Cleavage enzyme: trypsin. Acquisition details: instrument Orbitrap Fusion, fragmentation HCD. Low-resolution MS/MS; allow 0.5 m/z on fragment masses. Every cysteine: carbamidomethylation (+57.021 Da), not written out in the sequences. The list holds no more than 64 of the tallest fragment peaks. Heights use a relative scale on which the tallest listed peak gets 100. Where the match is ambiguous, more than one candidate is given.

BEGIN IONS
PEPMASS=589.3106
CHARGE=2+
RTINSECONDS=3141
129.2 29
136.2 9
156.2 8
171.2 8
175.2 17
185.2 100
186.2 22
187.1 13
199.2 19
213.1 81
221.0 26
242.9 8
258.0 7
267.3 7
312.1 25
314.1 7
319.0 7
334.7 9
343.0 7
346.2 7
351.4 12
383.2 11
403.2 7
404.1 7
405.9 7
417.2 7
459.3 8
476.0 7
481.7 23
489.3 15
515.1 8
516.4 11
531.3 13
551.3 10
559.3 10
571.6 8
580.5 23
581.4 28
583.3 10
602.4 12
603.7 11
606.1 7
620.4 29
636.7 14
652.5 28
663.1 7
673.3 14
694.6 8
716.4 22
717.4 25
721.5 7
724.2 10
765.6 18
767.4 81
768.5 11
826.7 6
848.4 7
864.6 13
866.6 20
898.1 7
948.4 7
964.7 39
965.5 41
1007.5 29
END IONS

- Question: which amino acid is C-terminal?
  The residue is arginine (R).

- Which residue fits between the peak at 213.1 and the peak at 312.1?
  Spacing 99.0 -> valine (V), residue mass 99.1.

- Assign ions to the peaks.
  - y1, 175.2
- a2, 185.2
- b2, 213.1
- b3, 312.1
- y3, 346.2
- a4, 383.2
- y4, 403.2
- precursor-H2O²⁺, 580.5
- y6, 620.4
- y7, 767.4
- y7 M+1, 768.5
- y8-H2O, 848.4
- y8, 866.6
- y9-NH3, 948.4
- y9, 965.5

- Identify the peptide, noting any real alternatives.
  LVVVFGCGGNR
ID confidence: 0.99

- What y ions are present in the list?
  y1, y3, y4, y6, y7, y8 and y9.

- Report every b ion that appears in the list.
  b2 and b3.

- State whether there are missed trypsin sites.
  No, none.

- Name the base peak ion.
  The ion a2 accounts for m/z 185.2: the first 2 residues (LV), charge 1+, minus CO.